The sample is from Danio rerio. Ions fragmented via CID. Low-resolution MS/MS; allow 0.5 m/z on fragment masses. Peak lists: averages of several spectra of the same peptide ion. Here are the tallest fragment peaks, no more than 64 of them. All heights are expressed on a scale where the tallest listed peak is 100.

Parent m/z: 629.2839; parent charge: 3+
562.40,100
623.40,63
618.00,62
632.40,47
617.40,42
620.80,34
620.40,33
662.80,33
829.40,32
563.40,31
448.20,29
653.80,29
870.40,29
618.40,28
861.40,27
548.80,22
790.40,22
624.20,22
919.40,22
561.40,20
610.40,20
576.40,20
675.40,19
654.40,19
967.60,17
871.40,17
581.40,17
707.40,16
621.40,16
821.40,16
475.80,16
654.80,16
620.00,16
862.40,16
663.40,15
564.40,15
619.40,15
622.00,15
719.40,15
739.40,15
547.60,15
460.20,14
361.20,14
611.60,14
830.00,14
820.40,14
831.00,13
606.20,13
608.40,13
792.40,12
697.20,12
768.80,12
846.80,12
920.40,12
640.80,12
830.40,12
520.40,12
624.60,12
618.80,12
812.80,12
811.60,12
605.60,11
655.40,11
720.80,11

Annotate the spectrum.
361.20 [y3 +DVK]; 448.20 [y4 +S]; 562.40 [y5 +N]; 675.40 [y6 +I]; 790.40 [y7 +D]; 919.40 [y8 +E]; 460.20 [y8(2+)]; 581.40 [y10(2+) +LE]; 719.40 [y12(2+) +EM[Oxidation]]; 829.40 [y14(2+) +YG]; 548.80 [b9(2+)]; 662.80 [b11(2+) +DI]; 623.40 [parent-18(3+)]; 563.40 [y5 iso1]; 920.40 [y8 iso1]

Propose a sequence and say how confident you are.
EVYGEM[Oxidation]LEEDINSDVK
How sure: 0.99
Alternatives: -

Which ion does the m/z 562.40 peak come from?
At m/z 562.40 the ion is y5, which denotes the last 5 residues (NSDVK), charge 1+.